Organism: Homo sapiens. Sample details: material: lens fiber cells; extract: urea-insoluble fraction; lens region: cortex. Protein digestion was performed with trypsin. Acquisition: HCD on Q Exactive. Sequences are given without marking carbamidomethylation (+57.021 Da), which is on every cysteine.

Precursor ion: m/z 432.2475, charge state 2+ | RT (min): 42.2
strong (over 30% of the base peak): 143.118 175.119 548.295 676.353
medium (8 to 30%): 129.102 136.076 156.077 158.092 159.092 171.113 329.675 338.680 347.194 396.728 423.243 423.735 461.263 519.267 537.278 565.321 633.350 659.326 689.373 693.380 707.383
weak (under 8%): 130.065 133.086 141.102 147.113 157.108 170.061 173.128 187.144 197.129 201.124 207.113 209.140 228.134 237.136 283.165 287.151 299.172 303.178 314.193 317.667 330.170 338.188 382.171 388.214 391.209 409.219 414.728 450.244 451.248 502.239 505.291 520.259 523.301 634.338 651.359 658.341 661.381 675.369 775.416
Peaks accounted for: 143.118 [a2] | 157.108 [y1-H2O] | 158.092 [y1-NH3] | 171.113 [b2] | 175.119 [y1] | 228.134 [int VQ] | 283.165 [y4++] | 299.172 [b3] | 314.193 [y2-NH3] | 338.188 [y5-H2O++] | 338.680 [y5-NH3++] | 347.194 [y5++] | 388.214 [y6-NH3++] | 391.209 [int SFR] | 396.728 [y6++] | 423.243 [precursor-H2O++] | 423.735 [precursor-NH3++] | 461.263 [y3-NH3] | 519.267 [int QSFR] | 548.295 [y4-NH3] | 565.321 [y4] | 661.381 [a6] | 675.369 [y5-H2O] | 676.353 [y5-NH3] | 689.373 [b6] | 693.380 [y5] | 775.416 [y6-NH3]
Top hit: AVQSFRR [probable, 90%]
Precursor error: +3.6 ppm
From protein: Gamma-crystallin S (CRYGS, P22914)
Location: 169-175
Species: Homo sapiens
Observed mass: 862.480 Da
Peptide ends: one end was not made by the enzyme
Stretches of unproven order: S4-R6